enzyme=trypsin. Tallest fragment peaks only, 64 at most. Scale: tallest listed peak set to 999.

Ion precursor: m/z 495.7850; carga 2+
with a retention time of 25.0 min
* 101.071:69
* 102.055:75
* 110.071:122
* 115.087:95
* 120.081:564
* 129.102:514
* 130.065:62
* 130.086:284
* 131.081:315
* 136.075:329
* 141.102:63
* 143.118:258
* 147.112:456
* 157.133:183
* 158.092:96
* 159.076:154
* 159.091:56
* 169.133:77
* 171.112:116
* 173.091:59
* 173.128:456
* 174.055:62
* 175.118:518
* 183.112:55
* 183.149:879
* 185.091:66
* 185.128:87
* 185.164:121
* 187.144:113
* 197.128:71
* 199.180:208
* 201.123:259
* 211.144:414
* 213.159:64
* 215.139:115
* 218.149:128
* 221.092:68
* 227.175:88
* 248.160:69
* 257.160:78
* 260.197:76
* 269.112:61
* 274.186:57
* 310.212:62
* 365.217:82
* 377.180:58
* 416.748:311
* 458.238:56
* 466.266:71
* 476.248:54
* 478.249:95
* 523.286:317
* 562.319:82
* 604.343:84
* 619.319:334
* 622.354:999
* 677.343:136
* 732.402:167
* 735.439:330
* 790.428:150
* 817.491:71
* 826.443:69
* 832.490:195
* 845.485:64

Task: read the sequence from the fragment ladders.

The precursor m/z of 495.7850 at charge 2+ translates to a neutral mass of 989.555 Da.

The y-ion series, read from the C-terminus, with a start of 19.018 (water plus a proton):
y1 147.112: +128.094 = K
y2 218.149: +71.037 = A
y3 365.217: +147.068 = F
y4 466.266: +101.049 = T
y5 523.286: +57.020 = G
y6 622.354: +99.068 = V
y7 735.439: +113.085 = L/I
y8 832.490: +97.051 = P
Step from the last y ion to MH+: 158.07 = a mass that would fit A + S, or G + T

So far the sequence reads [158.07 Da]PLVGTFAK, with masses in place of the unread parts. L stands for leucine or isoleucine, which have the same mass.

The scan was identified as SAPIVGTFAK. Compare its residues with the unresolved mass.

158.07: SA, 158.069 by calculation
The peptide's calculated mass is 989.555 Da.

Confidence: very high, 99%
Fragment annotation: 120.081 is imm(F); 129.102 is y1-H2O; 130.086 is y1-NH3; 131.081 is a2; 147.112 is y1; 159.076 is b2; 201.123 is y2-NH3; 218.149 is y2; 310.212 is internal-PIV; 365.217 is y3; 377.180 is internal-GTFA; 416.748 is y8^2; 466.266 is y4; 523.286 is y5; 604.343 is y6-H2O; 622.354 is y6; 735.439 is y7; 826.443 is b9-H2O; 832.490 is y8